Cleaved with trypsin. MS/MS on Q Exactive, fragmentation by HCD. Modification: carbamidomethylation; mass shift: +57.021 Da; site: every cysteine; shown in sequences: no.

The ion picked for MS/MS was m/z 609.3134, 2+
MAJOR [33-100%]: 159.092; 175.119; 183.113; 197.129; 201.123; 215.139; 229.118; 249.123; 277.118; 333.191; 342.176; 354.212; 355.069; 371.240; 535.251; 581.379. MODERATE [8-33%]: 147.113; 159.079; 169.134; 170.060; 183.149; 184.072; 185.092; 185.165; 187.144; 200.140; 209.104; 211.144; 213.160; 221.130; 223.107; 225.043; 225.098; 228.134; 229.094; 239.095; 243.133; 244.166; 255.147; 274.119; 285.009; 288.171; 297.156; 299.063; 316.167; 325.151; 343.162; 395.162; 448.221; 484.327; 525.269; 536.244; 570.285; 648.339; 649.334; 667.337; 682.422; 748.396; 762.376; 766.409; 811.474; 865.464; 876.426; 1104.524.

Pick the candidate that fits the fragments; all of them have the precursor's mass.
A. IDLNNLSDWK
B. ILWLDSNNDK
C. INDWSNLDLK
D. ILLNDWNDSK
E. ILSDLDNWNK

It is A, IDLNNLSDWK. b and y ions matched to peaks: 10 for A, 2 for B, 4 for C, 3 for D and 2 for E.

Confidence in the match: near certain, 99%
Ion assignments: y1 (147.113), immonium W (159.092), a2 (201.123), b2 (229.118), y2-NH3 (316.167), y2 (333.191), LNN internal (342.176), DLN internal (343.162), y3 (448.221), y4 (535.251), b5 (570.285), y5 (648.339), y6 (762.376), y7 (876.426), y9 (1104.524)
Probably co-isolated: LEISHSVVFETPLPVR (3+), giving y1 (175.119), b2 (243.133), y3 (371.240), y4 (484.327), y5 (581.379), b6 (667.337), y6 (682.422), b7 (766.409)